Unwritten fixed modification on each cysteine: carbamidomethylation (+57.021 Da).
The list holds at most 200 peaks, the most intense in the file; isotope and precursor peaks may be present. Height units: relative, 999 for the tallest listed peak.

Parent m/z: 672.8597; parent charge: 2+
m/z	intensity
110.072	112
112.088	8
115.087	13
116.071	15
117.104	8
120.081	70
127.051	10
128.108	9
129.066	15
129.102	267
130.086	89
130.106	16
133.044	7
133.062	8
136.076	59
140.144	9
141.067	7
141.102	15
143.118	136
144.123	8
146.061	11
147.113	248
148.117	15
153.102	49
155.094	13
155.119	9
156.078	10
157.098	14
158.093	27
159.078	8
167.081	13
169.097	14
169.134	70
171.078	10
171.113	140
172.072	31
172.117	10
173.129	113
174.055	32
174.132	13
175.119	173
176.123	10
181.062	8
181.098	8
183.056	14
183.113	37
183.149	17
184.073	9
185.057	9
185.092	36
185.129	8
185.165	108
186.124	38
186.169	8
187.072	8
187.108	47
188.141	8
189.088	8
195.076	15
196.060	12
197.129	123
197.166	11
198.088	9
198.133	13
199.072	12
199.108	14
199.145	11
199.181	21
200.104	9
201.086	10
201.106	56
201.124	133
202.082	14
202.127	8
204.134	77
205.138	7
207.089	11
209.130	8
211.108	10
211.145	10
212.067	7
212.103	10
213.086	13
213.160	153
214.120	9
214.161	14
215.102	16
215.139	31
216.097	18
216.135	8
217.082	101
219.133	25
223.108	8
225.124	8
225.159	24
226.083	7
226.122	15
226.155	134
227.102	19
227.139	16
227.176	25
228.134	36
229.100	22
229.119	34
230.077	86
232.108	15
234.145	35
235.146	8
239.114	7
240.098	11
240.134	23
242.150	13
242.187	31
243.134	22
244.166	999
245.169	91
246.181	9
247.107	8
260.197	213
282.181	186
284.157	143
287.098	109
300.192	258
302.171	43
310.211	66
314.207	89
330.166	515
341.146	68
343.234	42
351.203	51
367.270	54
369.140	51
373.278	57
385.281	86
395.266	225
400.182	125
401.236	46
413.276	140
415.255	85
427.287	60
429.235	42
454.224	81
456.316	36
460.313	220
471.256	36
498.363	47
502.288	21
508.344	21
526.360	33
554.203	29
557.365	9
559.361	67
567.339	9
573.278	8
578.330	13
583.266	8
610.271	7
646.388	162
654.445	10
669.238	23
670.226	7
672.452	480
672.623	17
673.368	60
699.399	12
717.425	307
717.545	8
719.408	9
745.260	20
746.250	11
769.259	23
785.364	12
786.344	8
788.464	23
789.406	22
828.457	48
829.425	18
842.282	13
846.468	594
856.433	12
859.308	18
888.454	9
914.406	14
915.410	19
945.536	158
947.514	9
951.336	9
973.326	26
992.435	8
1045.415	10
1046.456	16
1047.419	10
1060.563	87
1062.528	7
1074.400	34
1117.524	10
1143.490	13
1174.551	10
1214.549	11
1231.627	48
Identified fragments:
y1 175.12
y5 559.36
y6 646.39
y7 717.43
y8 846.47
y9 945.54
y10 1060.56
y12 1231.63
b2 171.11
b4 400.18
y1-NH3 158.09
y8-H2O 828.46
b2-H2O 153.10
a2 143.12
internal GND 287.10
immonium R-NH3 112.09
a2 13C 144.12
b2 13C 172.12
y1 13C 176.12
Match: LGNDVEASSVVVR
Posterior probability: 0.99
Mods: none
Precursor error: +0.3 ppm
Explained intensity: 21%
Backbone bonds with an ion: 9 of 12
Observed mass: 1343.705 Da

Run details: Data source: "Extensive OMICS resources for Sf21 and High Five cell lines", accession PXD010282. The study covers Spodoptera frugiperda and Trichoplusia ni. Sample details: strain: Sf21; material: cells; extract: tryptic peptides, high pH reversed-phase prefractionated; method: MaxQuant Andromeda peak list, HCD FTMS. Protease used: trypsin. Fragment m/z values are singly charged equivalents where a charge could be assigned, and as recorded otherwise.